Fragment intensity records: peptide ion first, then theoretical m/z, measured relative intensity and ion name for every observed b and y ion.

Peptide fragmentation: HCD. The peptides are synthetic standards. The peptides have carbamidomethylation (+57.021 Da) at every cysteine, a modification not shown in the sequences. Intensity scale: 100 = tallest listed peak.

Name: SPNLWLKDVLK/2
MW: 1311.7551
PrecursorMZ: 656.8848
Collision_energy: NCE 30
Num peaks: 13
147.1128 72 y1
185.0921 100 b2
260.1969 49 y2
359.2653 20 y3
474.2922 36 y4
507.8210 5 y8++
564.8424 26 y9++
613.3688 100 y10++
839.4774 11 b7
954.5043 10 b8
1053.5728 15 b9
1128.6776 79 y9
1166.6569 18 b10

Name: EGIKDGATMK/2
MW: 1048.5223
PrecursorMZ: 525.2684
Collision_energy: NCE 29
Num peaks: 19
147.1128 80 y1
187.0713 28 b2
278.1533 42 y2
300.1554 8 b3
375.6944 38 y7++
379.2010 14 y3
428.2504 2 b4
432.2364 31 y8++
450.2381 2 y4
460.7471 93 y9++
507.2596 100 y5
543.2773 12 b5
622.2865 94 y6
671.3359 7 b7
750.3815 84 y7
772.3835 24 b8
863.4655 8 y8
903.4241 23 b9
920.4870 5 y9

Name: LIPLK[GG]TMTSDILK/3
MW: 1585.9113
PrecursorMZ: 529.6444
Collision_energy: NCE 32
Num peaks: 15
147.1128 14 y1
227.1754 23 b2
260.1969 12 y2
373.2809 10 y3
488.3079 6 y4
575.3399 15 y5
575.8105 10 y9++
632.3525 11 y10++
676.3876 30 y6
680.8788 100 y11++
807.4280 11 y7
908.4758 27 y8
1150.6136 15 y9
1214.6449 4 b10
1263.6978 3 y10

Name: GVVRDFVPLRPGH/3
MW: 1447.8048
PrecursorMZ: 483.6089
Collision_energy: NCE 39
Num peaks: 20
156.0768 44 y1
157.0972 7 b2
213.0982 6 y2
256.1656 2 b3
264.1505 2 b5++
310.1510 26 y3
338.6981 19 y6++
388.2323 21 y7++
412.2667 7 b4
466.2521 10 y4
519.2800 2 y9++
527.2936 61 b5
570.3378 3 b10++
579.3362 24 y5
646.8647 6 y11++
647.3749 24 b12++
674.3621 53 b6
676.3889 100 y6
773.4304 11 b7
775.4573 2 y7

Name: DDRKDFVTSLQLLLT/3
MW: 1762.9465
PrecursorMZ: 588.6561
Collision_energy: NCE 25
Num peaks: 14
120.0655 20 y1
233.1496 28 y2
438.7141 5 b7++
489.2380 1 b8++
532.7540 1 b9++
589.2960 8 b10++
630.2842 1 b5
653.3253 41 b11++
709.8674 100 b12++
766.4094 73 b13++
777.3526 2 b6
822.9514 12 b14++
876.4210 3 b7
977.4687 2 b8

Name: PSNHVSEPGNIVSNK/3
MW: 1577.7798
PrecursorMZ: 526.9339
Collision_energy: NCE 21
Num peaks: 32
147.1128 1 y1
218.6006 1 b4++
261.1557 2 y2
268.1348 16 b5++
280.6738 4 y5++
311.6508 9 b6++
337.6952 3 y6++
348.1878 11 y3
376.1721 53 b7++
414.7323 100 y8++
424.6985 13 b8++
436.1939 8 b4
447.2562 35 y4
453.2092 12 b9++
479.2536 2 y9++
510.2307 34 b10++
522.7697 2 y10++
535.2623 6 b5
560.3402 12 y5
566.7727 22 b11++
572.3038 2 y11++
616.3069 4 b12++
622.2944 2 b6
674.3832 5 y6
731.4046 5 y7
741.3708 4 y14++
751.3369 19 b7
828.4574 17 y8
905.4112 2 b9
957.5000 1 y9
1019.4541 4 b10
1044.5320 5 y10

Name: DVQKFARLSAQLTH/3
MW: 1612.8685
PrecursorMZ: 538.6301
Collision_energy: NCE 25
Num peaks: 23
156.0768 100 y1
215.1026 26 b2
257.1244 13 y2
343.1612 16 b3
370.2085 3 y3
423.2350 3 b7++
463.2643 3 y8++
471.2562 2 b4
479.7771 3 b8++
498.2671 5 y4
498.7829 20 y9++
523.2931 13 b9++
558.8116 2 b10++
569.3042 6 y5
572.3171 72 y10++
618.3246 5 b5
622.8409 14 b11++
636.3646 72 y11++
656.3362 4 y6
679.3830 18 b12++
700.3939 55 y12++
729.9068 50 b13++
769.4203 3 y7

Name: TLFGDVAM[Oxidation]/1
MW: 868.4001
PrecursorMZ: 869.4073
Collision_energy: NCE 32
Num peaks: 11
166.0532 50 y1
215.1390 66 b2
237.0903 100 y2
336.1588 18 y3
362.2074 12 b3
451.1857 6 y4
508.2072 10 y5
534.2559 49 b5
633.3243 14 b6
655.2756 19 y6
704.3614 6 b7